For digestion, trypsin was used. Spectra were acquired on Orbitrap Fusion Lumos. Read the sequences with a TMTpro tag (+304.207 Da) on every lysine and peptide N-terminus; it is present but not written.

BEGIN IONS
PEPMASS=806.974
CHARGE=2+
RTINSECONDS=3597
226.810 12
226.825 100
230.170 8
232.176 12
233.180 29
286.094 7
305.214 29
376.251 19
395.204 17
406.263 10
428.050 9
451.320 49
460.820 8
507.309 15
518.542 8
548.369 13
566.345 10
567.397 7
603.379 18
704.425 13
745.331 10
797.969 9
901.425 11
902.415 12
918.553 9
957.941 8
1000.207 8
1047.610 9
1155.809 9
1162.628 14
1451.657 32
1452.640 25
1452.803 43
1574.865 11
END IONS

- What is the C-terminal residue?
  K = lysine.

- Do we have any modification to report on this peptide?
  Negative.

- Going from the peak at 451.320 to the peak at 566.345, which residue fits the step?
  Spacing 115.025 -> aspartate (D), residue mass 115.027.

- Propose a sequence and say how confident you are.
  AGGITTLEDK
ID confidence: 99%

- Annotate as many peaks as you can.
  305.214 is whole tag; 376.251 is b1+; 451.320 is y1+; 566.345 is y2+; 603.379 is b4+; 704.425 is b5+; 797.969 is precursor-H2O++; 918.553 is b7+; 1162.628 is b9+

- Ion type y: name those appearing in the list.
  y1 and y2.

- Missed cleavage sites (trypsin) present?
  None.

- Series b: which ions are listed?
  b1, b4, b5, b7 and b9.